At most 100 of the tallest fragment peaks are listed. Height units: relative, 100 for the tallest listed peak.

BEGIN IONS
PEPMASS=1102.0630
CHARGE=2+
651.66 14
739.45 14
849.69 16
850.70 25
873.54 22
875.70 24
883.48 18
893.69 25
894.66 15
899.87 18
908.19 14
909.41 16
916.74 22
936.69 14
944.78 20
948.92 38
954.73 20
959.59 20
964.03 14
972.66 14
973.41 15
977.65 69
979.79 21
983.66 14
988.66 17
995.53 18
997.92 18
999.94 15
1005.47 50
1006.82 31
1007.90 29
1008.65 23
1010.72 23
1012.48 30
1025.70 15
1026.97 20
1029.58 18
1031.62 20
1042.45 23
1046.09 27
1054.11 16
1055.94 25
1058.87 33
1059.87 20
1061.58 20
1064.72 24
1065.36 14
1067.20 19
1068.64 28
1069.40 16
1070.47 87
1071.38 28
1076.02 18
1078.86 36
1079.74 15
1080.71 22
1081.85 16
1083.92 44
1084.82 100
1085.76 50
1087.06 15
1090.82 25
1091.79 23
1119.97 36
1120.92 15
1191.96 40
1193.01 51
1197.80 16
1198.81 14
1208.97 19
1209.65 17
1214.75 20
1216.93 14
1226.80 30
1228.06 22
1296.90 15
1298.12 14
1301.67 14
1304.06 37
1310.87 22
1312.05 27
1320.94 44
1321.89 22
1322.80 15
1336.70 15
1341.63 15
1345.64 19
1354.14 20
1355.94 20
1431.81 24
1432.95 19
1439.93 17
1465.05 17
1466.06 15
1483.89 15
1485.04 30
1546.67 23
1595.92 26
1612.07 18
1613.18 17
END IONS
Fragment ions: 651.66 is b6; 739.45 is y8; 875.70 is b8-H2O; 893.69 is b8; 894.66 is b8 iso1; 983.66 is y10; 988.66 is b9-H2O; 1006.82 is b9; 1084.82 is y11; 1085.76 is y11 iso1; 1119.97 is b10; 1120.92 is b10 iso1; 1197.80 is y12; 1198.81 is y12 iso1; 1310.87 is y13; 1439.93 is y14; 1465.05 is b13; 1466.06 is b13 iso1
Top hit: LSHSLLLEILTDEGSGTM(ox)ITG - highly likely, 90%
Molecular formula: C94H159N23O35S
Mass error: +1.1 ppm
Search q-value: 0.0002

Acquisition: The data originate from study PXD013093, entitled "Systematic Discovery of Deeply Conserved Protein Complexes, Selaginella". Species: Selaginella moellendorffii. Conditions of this sample: run type: fraction series; material: green tissue; extract: native protein extract, size exclusion chromatography; fraction: SEC fraction 12. Digested with trypsin. Data were collected on Orbitrap Fusion Lumos. Fragment masses are of low resolution, good to about 0.5 m/z.